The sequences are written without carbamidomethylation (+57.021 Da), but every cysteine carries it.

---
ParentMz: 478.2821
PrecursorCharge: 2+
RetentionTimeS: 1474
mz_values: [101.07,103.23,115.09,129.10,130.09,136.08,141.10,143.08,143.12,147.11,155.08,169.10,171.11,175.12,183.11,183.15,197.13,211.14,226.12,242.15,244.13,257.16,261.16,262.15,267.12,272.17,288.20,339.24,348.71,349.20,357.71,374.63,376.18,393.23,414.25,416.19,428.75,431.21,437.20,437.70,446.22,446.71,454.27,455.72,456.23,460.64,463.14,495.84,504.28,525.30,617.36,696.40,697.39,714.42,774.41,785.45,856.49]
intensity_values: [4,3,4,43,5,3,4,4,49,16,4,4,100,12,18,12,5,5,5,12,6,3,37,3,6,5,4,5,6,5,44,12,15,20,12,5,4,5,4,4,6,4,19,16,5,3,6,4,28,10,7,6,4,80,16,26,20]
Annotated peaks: 147.11 [y1], 261.16 [y2], 376.18 [y3], 504.28 [y4], 617.36 [y5], 714.42 [y6], 357.71 [y6 2+], 785.45 [y7], 393.23 [y7 2+], 856.49 [y8], 428.75 [y8 2+], 171.11 [b2], 242.15 [b3], 129.10 [y1-H2O], 130.09 [y1-NH3], 244.13 [y2-NH3], 696.40 [y6-H2O], 697.39 [y6-NH3], 348.71 [y6-H2O 2+], 349.20 [y6-NH3 2+], 143.12 [a2], 115.09 [int(AA-CO)], 141.10 [int(AP-CO)], 143.08 [int(AA)], 169.10 [int(AP)], 183.15 [int(PI-CO)], 211.14 [int(PI)], 339.24 [int(PIK)], 454.27 [int(PIKD)]
ID: VAAPIKDNK [secure]
Mods: none
Theoretical neutral mass: 954.5498 Da
Error: -0.2 ppm
Backbone bonds with an ion: 8 of 8
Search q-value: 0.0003
Neutral mass: 954.550 Da

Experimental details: Digestion: trypsin. Spectrometer: Q Exactive.